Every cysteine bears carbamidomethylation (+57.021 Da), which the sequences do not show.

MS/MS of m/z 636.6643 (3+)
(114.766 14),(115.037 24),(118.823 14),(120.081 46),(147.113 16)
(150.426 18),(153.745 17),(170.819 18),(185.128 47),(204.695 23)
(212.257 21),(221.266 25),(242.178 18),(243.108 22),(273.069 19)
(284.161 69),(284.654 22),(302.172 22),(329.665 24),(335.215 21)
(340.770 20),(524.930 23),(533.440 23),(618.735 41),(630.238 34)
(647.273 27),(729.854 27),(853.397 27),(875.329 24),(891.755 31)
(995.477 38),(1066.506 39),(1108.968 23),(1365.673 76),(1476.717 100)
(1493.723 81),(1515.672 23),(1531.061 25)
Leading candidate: TSLIQWLAAATGNHCVR(+10.01) (confidence 90%)
Chemical formula: C76[13C]6H132N22[15N]4O24S
Intensity explained: 42%
Backbone bonds with an ion: 7 of 16
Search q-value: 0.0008
Protein: Midasin (MDN1, Q9NU22)
Protein positions: 1091-1107
Species: Homo sapiens
Observed mass: 1906.971 Da
Residues the ladder does not order: T1-L3, W6-L7, T11-V16
Ion assignments: [(185.128, "y(1)"), (284.161, "b(3)-H2O"), (302.172, "b(3)"), (853.397, "y(7)"), (995.477, "y(9)"), (1066.506, "y(10)"), (1365.673, "y(12)"), (1476.717, "y(13)-NH3"), (1493.723, "y(13)")]

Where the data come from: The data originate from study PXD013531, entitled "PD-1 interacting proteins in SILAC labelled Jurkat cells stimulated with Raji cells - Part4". Source species: Homo sapiens. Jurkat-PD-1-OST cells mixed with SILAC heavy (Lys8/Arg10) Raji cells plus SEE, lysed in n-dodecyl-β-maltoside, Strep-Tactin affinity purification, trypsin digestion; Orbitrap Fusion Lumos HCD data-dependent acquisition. Experimental condition: strain: Jurkat T cells with heavy-labelled Raji B cells; material: PD-1-OST affinity-purified complexes from cell lysate; extract: Strep-Tactin affinity purification. Proteins were cut into peptides with trypsin. Instrument of acquisition: Orbitrap Fusion Lumos. Processing: isotope clusters collapsed and converted to charge 1; other peaks left as measured.